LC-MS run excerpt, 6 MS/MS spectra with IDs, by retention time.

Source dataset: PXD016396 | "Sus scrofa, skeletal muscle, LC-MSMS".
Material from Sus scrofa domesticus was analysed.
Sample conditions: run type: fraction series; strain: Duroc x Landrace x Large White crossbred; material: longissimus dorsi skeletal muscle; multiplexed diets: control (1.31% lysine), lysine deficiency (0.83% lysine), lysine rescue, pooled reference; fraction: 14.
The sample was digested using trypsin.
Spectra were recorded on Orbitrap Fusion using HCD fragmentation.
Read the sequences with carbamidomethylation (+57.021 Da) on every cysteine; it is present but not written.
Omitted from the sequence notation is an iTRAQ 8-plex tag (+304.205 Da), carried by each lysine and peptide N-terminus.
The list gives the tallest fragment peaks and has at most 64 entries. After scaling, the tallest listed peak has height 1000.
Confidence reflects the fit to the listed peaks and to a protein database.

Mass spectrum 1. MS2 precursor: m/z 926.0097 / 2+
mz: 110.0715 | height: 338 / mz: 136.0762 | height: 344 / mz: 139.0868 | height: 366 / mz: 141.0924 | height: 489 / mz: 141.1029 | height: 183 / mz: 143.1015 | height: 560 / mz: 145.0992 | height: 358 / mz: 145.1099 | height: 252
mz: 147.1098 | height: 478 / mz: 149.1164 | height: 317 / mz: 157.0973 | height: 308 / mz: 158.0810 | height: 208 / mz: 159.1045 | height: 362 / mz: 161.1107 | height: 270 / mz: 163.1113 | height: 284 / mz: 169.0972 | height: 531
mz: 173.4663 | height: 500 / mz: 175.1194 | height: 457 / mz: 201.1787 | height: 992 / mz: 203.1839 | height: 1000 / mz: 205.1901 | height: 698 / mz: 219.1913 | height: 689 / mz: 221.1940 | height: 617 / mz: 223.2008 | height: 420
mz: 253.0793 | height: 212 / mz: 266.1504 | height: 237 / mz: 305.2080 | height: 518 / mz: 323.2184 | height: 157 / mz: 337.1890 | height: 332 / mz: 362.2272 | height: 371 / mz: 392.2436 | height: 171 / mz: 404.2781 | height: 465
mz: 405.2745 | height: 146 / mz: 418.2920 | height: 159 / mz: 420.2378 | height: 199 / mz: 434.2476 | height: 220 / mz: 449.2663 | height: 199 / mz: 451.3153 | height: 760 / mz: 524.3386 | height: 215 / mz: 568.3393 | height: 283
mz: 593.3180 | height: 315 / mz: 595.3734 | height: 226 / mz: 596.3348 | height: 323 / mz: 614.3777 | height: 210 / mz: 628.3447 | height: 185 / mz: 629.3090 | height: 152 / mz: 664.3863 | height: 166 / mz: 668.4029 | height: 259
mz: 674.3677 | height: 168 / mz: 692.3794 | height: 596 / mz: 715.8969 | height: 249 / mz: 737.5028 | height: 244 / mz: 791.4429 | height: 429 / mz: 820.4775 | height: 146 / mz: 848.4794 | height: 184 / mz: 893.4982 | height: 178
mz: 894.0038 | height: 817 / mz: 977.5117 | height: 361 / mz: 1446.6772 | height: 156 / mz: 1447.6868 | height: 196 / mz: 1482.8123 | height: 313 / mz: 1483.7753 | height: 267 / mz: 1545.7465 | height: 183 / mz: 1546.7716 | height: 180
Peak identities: 451.32 y1 +K, 614.38 y2 +Y, 362.23 b1 +G, 449.27 b2 +S, 593.32 b4 +GS, 692.38 b5 +V, 791.44 b6 +V, 848.48 b7 +G, 977.51 b8 +E, 674.37 b5-H2O, 664.39 a5, 820.48 a7, 894.00 precursor-CH4SO++, 136.08 imm Y, 305.21 cleaved tag
Peptide: GSGSVVGELM(+15.99)YK
Est. probability: 99%
Formula: C67[13C]14H135N19[15N]2O25S; Bonds covered: 9 of 11

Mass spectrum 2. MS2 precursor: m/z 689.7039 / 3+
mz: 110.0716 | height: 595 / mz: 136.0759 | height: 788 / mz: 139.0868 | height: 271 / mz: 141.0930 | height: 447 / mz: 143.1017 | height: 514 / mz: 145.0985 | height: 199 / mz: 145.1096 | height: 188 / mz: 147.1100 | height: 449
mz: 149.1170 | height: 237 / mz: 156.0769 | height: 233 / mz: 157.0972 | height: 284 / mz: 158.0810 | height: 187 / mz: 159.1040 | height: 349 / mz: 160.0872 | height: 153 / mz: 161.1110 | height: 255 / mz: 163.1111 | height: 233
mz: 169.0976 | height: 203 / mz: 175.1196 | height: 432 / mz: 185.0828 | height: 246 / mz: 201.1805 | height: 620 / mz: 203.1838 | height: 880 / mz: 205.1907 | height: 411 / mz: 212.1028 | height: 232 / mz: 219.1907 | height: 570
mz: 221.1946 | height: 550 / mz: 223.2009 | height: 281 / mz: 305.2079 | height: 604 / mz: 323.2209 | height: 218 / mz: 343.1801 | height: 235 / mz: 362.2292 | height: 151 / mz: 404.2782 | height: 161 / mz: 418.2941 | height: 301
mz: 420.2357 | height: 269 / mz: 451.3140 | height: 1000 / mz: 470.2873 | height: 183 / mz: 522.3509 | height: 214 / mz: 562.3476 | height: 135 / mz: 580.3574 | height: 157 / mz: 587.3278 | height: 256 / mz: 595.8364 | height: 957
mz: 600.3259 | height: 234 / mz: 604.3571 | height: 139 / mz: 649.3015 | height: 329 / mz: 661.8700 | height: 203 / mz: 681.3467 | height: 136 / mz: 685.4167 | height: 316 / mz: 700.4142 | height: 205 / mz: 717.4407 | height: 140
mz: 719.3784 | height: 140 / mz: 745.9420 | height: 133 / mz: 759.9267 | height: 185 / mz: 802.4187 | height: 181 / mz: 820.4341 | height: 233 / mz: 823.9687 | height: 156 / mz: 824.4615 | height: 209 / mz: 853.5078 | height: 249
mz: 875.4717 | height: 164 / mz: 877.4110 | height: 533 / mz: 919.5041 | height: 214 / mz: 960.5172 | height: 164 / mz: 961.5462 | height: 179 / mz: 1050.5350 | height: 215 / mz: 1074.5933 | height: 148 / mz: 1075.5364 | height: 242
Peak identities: 175.12 y1 +R, 604.36 y5, 717.44 y6 +L, 595.84 y10++, 362.23 b1 +G, 649.30 b4 +GDD, 877.41 b6 +LD, 587.33 y5-NH3, 700.41 y6-NH3, 961.55 y8-H2O, 136.08 imm Y
Peptide: GGDDLDPNYVLSSRVR
Est. probability: 90%
Formula: C81[13C]7H143N26[15N]O30; Bonds covered: 6 of 15

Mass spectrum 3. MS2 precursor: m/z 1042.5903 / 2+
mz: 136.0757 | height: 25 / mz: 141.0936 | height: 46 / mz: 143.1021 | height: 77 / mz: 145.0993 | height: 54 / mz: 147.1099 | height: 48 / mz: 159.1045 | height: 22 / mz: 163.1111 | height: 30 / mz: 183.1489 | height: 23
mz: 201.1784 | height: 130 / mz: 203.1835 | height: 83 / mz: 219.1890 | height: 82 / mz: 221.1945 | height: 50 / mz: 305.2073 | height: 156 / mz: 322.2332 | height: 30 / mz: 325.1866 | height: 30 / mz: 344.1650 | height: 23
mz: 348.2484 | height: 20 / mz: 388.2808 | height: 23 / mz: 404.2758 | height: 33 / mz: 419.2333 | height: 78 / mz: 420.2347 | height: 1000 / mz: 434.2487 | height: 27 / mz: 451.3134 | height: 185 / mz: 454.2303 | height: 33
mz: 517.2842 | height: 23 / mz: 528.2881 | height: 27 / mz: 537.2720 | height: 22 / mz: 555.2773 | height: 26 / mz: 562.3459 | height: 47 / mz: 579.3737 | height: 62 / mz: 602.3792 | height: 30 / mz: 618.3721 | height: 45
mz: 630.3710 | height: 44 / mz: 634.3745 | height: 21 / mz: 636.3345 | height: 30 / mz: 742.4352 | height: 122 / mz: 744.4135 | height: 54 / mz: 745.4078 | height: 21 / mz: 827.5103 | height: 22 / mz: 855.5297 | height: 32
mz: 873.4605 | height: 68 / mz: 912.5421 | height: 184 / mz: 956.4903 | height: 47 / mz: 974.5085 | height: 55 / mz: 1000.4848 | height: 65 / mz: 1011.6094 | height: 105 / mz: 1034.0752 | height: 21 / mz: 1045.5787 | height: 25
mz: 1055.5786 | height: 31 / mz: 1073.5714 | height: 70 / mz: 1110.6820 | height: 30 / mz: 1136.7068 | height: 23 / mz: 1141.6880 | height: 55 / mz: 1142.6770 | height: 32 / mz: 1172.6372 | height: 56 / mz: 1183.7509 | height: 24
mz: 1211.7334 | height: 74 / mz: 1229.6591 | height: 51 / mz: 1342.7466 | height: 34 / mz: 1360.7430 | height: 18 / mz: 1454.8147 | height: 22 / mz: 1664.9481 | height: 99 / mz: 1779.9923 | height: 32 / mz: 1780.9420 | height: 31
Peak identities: 451.31 y1 +K, 579.37 y2 +Q, 742.44 y3 +Y, 855.53 y4 +L, 912.54 y5 +G, 1011.61 y6 +V, 1110.68 y7 +V, 1211.73 y8 +T, 1454.81 y10 +NE, 1664.95 y12 +PL, 420.23 b1 +D, 517.28 b2 +P, 630.37 b3 +L, 744.41 b4 +N, 873.46 b5 +E, 974.51 b6 +T, 1073.57 b7 +V, 1172.64 b8 +V, 1229.66 b9 +G, 1342.75 b10 +L, 562.35 y2-NH3, 956.49 b6-H2O, 1055.58 b7-H2O, 602.38 a3, 1045.58 a7, 1034.08 precursor-NH3++, 325.19 internal PLN, 454.23 internal PLNE, 555.28 internal PLNET, 136.08 imm Y
Peptide: DPLNETVVGLYQK
Est. probability: 99%
Formula: C80[13C]14H154N22[15N]2O28; Bonds covered: 12 of 12

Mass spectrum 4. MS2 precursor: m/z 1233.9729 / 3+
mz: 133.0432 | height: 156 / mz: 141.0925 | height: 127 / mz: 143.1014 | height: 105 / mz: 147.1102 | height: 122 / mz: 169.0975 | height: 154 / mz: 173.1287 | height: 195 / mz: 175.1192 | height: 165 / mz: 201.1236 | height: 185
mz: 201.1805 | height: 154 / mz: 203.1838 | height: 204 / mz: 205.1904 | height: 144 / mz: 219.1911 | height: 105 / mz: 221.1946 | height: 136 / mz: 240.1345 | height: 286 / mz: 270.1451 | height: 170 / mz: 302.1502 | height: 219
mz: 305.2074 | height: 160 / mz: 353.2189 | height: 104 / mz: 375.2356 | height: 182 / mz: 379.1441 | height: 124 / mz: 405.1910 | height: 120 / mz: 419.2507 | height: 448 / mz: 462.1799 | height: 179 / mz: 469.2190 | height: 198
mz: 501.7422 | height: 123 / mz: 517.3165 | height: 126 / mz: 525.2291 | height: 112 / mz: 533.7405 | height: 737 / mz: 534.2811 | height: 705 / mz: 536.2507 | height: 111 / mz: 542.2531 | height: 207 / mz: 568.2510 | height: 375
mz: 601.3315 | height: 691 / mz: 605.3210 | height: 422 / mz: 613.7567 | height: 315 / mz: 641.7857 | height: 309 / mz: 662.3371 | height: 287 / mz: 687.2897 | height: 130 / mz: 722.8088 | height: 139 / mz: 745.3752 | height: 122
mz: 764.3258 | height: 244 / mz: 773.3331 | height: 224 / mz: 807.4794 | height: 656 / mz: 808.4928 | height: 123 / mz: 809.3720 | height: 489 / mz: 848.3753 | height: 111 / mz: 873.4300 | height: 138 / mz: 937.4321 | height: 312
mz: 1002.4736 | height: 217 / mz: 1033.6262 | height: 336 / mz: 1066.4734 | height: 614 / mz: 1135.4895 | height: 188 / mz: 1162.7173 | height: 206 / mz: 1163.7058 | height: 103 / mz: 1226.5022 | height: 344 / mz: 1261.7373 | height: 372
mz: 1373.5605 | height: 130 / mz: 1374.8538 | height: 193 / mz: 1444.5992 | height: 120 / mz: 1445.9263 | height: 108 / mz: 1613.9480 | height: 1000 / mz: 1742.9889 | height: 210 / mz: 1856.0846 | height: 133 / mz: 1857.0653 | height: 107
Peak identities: 175.12 y1 +R, 375.24 y3 +SI, 601.33 y5 +PE, 1033.63 y6 +K, 517.32 y6++, 1261.74 y8 +VE, 1613.95 y12, 807.48 y12++, 1742.99 y13 +E, 1856.08 y14 +L, 419.25 b1 +N, 534.28 b2 +D, 605.32 b3 +A, 662.34 b4 +G, 809.37 b5 +M(+15.99), 937.43 b6 +Q, 1066.47 b7 +E, 1226.50 b8 +C, 1373.56 b9 +F, 1444.60 b10 +A, 745.38 b5-CH4SO, 873.43 b6-CH4SO, 1002.47 b7-CH4SO, 169.10 internal PA, 173.13 internal TV-CO, 201.12 internal TV, 240.13 internal PAA, 353.22 internal PAAI, 379.14 internal CFA, 133.04 imm C(cam)
Peptide: NDAGM(+15.99)QECFATVSILEPAAIVEKPESIR
Est. probability: 99%
Formula: C146[13C]14H263N41[15N]2O52S2; Bonds covered: 18 of 27

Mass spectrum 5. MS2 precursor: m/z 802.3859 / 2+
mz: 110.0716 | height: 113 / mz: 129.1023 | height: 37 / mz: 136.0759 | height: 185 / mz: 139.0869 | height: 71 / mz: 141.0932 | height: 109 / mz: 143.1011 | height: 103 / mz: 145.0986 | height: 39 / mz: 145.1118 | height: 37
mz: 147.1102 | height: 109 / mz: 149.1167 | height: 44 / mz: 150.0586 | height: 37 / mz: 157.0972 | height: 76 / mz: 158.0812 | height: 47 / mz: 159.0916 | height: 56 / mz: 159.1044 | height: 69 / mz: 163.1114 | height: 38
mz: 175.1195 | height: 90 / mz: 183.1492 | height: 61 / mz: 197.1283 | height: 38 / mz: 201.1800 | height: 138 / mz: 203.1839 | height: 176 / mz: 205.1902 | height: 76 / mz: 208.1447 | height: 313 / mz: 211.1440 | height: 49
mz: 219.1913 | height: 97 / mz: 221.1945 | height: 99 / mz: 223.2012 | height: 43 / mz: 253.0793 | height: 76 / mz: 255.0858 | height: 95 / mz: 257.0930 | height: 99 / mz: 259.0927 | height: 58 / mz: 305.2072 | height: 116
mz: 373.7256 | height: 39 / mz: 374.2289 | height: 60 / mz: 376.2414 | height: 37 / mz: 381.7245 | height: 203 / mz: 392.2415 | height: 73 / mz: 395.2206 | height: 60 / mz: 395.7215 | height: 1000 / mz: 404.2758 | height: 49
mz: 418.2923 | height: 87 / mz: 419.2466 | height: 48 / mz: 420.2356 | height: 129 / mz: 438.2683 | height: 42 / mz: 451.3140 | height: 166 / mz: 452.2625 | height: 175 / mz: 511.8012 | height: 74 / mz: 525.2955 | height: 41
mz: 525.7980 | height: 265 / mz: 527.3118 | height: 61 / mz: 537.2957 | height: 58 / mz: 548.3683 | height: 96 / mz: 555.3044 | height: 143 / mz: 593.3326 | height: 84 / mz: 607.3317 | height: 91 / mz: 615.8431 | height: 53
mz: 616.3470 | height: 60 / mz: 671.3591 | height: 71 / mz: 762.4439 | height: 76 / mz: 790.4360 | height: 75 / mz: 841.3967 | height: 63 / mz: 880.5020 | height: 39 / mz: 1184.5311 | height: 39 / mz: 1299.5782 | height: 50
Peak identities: 175.12 y1 +R, 841.40 y7, 1184.53 y10 +VED, 420.24 b1 +D, 392.24 a1
Peptide: DVEDMFSPFGR
Est. probability: 90%
Formula: C64[13C]7H106N17[15N]O22S; Bonds covered: 3 of 10

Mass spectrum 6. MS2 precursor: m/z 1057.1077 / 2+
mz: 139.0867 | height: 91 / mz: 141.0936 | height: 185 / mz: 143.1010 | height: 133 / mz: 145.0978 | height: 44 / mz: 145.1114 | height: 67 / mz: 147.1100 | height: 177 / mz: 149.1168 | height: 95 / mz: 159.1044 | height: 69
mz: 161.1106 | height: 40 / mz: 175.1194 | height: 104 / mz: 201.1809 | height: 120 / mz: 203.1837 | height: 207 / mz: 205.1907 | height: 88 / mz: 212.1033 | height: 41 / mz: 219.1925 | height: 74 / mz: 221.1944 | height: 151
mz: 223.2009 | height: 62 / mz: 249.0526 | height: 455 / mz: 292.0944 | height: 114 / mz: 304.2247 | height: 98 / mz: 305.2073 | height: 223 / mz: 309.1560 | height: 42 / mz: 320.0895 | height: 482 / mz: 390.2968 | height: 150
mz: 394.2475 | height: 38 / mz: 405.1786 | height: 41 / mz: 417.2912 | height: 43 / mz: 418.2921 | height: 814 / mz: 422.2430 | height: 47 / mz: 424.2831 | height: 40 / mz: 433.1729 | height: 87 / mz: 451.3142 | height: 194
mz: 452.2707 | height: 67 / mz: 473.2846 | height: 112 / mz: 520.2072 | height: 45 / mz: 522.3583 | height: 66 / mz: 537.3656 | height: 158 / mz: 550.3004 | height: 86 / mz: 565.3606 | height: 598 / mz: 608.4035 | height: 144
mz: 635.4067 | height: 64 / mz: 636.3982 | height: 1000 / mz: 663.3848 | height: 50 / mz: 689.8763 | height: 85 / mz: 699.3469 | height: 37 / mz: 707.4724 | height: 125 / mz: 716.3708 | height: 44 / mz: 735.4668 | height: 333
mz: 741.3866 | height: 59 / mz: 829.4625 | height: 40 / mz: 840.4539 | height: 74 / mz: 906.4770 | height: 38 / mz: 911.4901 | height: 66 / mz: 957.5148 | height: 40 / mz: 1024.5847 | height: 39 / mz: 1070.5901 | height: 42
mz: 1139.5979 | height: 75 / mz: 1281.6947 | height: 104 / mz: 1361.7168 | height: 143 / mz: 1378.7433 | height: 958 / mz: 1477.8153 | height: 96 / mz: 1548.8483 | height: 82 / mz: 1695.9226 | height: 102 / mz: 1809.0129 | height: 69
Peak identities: 175.12 y1 +R, 473.28 y4 +QGL, 716.37 y6 +NE, 829.46 y7 +L, 957.51 y8 +Q, 1070.59 y9 +L, 1281.69 y11 +PN, 1378.74 y12 +P, 689.88 y12++, 1477.82 y13 +V, 1548.85 y14 +A, 1695.92 y15 +F, 418.29 b1 +L, 565.36 b2 +F, 636.40 b3 +A, 735.47 b4 +V, 699.35 y6-NH3, 1361.72 y12-NH3, 390.30 a1, 537.37 a2, 608.40 a3, 707.47 a4, 212.10 internal PN, 309.16 internal PPN, 422.24 internal PPNL, 550.30 internal PPNLQ, 663.38 internal PPNLQL
Peptide: LFAVPPNLQLNEQGLR
Est. probability: 99%
Formula: C89[13C]7H157N26[15N]O26; Bonds covered: 11 of 15